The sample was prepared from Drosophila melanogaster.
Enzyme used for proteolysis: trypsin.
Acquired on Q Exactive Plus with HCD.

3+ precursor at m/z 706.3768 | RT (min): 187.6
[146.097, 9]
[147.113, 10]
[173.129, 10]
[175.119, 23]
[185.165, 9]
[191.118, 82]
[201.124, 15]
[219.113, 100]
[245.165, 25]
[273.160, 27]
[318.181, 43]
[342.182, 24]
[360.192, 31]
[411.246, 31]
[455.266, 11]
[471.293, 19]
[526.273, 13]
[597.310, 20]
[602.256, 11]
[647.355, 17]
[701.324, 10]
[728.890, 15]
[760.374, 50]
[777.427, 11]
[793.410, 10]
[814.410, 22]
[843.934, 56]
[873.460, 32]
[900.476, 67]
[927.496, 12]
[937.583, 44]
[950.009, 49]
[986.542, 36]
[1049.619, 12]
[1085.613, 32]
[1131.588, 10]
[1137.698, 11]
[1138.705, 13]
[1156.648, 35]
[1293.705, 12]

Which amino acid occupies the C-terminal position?
Arginine, symbol R.

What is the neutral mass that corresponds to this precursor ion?
2116.109 Da [(m/z − 1.00728) × 3].

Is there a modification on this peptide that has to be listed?
No modification to report.

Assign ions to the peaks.
y(1)	175.12
a(2)	191.12
b(2)	219.11
b(3)	318.18
y(3)	411.25
y(4)	526.27
y(5)	597.31
y(11)^2	647.36
y(12)^2	728.89
y(6)	760.37
y(13)^2	793.41
y(14)^2	843.93
y(7)	873.46
y(15)^2	900.48
y(16)^2	950.01
y(8)	986.54
y(9)	1085.61
b(10)	1131.59
y(10)	1156.65
y(11)	1293.71

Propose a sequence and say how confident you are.
AFVLTEYHAVLLYADHVR
Certainty: very high
Runners-up: none in contention